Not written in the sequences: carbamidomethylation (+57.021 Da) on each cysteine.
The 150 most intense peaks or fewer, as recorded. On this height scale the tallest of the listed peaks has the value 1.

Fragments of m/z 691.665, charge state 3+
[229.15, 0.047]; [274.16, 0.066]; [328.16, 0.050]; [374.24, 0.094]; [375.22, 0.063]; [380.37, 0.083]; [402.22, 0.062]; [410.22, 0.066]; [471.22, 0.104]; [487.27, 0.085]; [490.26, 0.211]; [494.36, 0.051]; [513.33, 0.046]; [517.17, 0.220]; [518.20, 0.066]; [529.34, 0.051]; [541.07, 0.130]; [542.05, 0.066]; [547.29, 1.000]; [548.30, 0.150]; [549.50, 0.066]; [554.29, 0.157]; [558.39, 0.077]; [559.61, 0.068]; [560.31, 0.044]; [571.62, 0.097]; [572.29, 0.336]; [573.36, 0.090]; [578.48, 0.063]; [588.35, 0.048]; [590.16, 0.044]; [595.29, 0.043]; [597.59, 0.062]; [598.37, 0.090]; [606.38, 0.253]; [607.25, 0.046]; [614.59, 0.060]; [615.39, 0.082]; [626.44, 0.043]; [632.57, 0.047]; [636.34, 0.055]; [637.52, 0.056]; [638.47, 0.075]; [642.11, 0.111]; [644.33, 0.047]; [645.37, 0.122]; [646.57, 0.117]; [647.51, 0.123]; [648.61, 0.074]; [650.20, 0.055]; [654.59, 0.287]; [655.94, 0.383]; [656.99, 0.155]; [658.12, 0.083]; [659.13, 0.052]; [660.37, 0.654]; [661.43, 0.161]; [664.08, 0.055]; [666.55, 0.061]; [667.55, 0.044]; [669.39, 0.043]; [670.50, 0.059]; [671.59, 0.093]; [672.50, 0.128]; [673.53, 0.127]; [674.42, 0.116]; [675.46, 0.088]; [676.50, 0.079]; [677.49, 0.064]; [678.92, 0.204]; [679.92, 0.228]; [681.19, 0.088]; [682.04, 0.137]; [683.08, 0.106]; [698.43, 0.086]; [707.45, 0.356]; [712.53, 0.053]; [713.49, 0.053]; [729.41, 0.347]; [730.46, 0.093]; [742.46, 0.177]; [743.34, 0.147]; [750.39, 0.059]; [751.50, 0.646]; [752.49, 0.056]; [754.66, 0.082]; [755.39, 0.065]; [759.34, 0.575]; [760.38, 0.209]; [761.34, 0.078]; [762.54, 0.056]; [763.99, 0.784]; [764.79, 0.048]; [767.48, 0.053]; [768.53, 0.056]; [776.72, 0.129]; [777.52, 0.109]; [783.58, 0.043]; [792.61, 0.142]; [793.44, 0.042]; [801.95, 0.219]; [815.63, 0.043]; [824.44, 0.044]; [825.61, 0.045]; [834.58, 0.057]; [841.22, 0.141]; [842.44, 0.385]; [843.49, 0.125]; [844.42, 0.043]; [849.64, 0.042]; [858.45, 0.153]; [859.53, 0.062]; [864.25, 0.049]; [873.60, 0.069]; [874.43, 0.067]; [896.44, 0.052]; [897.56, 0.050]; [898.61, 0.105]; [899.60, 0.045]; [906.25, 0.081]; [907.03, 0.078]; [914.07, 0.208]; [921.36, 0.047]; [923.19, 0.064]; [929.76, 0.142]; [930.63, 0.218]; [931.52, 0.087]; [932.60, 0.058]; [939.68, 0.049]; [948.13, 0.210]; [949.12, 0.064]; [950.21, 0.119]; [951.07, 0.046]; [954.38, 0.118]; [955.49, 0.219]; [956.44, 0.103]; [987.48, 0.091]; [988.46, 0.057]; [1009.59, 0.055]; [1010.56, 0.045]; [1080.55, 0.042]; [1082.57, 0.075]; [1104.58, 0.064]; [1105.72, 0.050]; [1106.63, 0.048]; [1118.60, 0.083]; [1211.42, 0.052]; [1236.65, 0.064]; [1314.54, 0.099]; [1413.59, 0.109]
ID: VEVE[Methyl]TPEENTGDVIGDLSR
How sure: 60%
Also possible: VE[Methyl]VETPEENTGDVIGDLSR, 25%
Too few site-determining ions to place the modification firmly.
Observed mass: 2071.973 Da
Peak annotations (best match): {"490.26": "y4", "547.29": "y5", "660.37": "y6", "759.34": "y7", "380.37": "y7++", "638.47": "y12++", "751.50": "y14++", "801.95": "y15++", "873.60": "y16++", "987.48": "y18++", "229.15": "b2", "328.16": "b3", "471.22": "b4", "572.29": "b5", "669.39": "b6", "1314.54": "b12", "1413.59": "b13", "707.45": "b13++", "763.99": "b14++", "792.61": "b15++", "950.21": "b18++", "914.07": "y17-H2O++", "554.29": "b5-H2O", "698.43": "b13-H2O++", "742.46": "y14-H2O++ or y7-NH3", "548.30": "y5 isotope", "573.36": "b5 isotope", "661.43": "y6 isotope", "760.38": "y7 isotope"}

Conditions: Proteolysis: trypsin. Instrument used: LTQ Orbitrap Velos. The fragment scans are low resolution (about ±0.5 m/z).